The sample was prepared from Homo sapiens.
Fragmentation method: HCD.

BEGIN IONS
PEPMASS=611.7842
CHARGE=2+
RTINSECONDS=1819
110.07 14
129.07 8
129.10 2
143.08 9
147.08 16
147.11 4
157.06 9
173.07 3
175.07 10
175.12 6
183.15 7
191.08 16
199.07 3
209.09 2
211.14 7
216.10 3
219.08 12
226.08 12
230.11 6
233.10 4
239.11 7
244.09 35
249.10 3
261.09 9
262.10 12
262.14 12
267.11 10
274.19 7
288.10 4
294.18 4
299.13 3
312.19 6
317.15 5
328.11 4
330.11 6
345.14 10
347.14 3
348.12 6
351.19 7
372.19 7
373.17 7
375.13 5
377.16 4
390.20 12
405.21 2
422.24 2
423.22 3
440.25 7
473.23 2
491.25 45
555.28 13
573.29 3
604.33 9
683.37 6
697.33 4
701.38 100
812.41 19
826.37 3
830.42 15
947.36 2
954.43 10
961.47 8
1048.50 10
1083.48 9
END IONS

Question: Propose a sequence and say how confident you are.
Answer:
* SSSMEPITQDK	99%

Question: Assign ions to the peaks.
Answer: y(1)-H2O+ (129.10), a(2)+ (147.08), y(1)+ (147.11), b(2)-H2O+ (157.06), b(2)+ (175.07), int PI-CO (183.15), int SM-CO (191.08), int PI (211.14), int SM (219.08), int TQ (230.11), int ME-CO (233.10), b(3)-H2O+ (244.09), int ME (261.09), b(3)+ (262.10), y(2)+ (262.14), int PIT-H2O (294.18), int PIT (312.19), int SME-H2O (330.11), int TQD (345.14), int SME (348.12), y(6)++ (351.19), y(3)-H2O+ (372.19), y(3)-NH3+ (373.17), b(4)-H2O+ (375.13), y(3)+ (390.20), int PITQ (440.25), y(4)-H2O+ (473.23), y(4)+ (491.25), int PITQD (555.28), y(5)+ (604.33), y(6)-H2O+ (683.37), y(6)+ (701.38), y(7)-H2O+ (812.41), y(7)+ (830.42), y(8)+ (961.47), y(9)+ (1048.50)

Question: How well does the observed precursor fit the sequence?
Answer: Against the calculated m/z of 611.7846, the error is -0.7 ppm.